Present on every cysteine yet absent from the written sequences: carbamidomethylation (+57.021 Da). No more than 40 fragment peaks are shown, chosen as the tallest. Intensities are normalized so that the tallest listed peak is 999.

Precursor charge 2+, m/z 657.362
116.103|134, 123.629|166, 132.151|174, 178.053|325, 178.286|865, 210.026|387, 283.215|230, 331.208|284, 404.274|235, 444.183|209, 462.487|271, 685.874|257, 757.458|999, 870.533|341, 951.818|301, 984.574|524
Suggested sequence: NSQNIVLVDGVR - 0.90
PTMs: none
Elemental formula: C55H96N18O19
Explained intensity: 41%
Backbone bonds with an ion: 4 of 11
Protein's organism: Drosophila melanogaster
Precursor neutral mass: 1312.709 Da
Stretches of unproven order: N1-Q3, V6-D9, G10-R12
Ion assignments:
* 331.208 = y3
* 757.458 = y7
* 870.533 = y8
* 984.574 = y9
* 444.183 = b4

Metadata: Derived from Drosophila melanogaster. Protease used: trypsin. MS instrument: Orbitrap Fusion Lumos. The software merged each recognised isotope cluster into one peak at charge 1.